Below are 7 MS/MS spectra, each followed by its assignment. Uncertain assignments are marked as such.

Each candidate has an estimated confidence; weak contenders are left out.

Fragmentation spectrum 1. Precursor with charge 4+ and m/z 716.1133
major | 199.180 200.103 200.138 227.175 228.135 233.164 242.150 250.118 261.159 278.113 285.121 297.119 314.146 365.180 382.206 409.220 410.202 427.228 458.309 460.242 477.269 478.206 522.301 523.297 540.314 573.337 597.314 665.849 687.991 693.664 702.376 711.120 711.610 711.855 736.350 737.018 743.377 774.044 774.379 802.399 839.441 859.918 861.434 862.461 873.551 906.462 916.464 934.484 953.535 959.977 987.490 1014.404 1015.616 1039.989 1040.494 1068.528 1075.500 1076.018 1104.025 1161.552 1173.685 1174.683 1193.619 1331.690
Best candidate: no confident match

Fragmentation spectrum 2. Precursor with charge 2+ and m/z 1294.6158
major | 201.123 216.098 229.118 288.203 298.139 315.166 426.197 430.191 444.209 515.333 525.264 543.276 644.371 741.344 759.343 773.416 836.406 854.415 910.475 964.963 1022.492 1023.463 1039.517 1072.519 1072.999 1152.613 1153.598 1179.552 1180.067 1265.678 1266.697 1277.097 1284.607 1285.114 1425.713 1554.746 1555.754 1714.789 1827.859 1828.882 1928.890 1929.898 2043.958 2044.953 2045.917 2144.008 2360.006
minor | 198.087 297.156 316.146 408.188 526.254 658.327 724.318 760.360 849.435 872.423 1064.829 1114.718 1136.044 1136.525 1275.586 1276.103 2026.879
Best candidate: no reliable match

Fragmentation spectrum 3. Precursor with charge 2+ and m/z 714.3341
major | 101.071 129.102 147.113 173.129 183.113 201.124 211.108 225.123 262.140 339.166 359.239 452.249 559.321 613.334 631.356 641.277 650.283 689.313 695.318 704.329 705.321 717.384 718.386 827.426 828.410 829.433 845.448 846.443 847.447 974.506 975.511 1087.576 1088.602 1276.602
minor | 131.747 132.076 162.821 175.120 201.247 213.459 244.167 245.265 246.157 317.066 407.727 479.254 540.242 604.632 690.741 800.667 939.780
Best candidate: unidentified

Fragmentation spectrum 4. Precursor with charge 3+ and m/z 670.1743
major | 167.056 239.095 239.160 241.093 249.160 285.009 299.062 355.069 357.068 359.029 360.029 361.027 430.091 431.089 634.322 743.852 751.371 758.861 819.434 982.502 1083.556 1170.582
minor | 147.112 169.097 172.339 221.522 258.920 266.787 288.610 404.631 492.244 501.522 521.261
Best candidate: unassigned

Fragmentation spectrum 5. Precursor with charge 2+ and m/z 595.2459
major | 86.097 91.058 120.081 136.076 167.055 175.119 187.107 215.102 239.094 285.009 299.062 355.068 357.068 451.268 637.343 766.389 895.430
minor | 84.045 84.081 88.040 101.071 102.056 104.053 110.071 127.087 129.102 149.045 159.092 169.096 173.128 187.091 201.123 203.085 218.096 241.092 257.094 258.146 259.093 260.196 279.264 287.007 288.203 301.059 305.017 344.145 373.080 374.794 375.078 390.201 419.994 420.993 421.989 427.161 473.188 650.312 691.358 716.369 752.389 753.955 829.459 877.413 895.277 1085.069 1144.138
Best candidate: none found

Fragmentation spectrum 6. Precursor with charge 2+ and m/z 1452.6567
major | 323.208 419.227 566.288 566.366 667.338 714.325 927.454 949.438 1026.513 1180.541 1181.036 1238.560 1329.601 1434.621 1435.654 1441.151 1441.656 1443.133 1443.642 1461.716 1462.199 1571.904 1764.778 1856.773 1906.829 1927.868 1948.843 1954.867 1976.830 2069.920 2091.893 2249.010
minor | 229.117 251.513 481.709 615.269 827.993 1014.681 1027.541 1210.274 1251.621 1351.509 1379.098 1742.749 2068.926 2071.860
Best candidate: no reliable match

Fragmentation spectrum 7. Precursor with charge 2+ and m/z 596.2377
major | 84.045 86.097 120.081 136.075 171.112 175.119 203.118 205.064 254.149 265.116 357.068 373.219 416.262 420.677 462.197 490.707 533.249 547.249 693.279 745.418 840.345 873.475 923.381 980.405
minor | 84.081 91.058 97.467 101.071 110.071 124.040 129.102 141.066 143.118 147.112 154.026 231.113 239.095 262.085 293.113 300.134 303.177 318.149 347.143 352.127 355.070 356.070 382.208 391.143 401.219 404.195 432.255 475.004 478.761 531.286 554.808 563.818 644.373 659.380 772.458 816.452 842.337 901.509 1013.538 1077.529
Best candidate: LGT(+79.97)FC(+57.02)C(+57.02)PTR - 99%
Precursor mass error: -0.4 ppm
Bond coverage: 6 of 8
Protein: G-protein coupled receptor 143 (GPR143, P51810)
Protein's organism: Homo sapiens
Marked peaks:
86.097: Imm-L/I
120.081: Imm-F
143.118: a2
171.112: b2
175.119: y1
254.149: b3-98
347.143: y5^2
352.127: b3
373.219: y3
401.219: b4-98
420.677: y6^2
462.197: y7-98^2
490.707: y8-98^2
533.249: y4
547.249: parent-98^2
693.279: y5
840.345: y6
923.381: y7-98
980.405: y8-98

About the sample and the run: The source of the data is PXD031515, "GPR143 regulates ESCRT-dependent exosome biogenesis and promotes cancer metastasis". Species: Homo sapiens. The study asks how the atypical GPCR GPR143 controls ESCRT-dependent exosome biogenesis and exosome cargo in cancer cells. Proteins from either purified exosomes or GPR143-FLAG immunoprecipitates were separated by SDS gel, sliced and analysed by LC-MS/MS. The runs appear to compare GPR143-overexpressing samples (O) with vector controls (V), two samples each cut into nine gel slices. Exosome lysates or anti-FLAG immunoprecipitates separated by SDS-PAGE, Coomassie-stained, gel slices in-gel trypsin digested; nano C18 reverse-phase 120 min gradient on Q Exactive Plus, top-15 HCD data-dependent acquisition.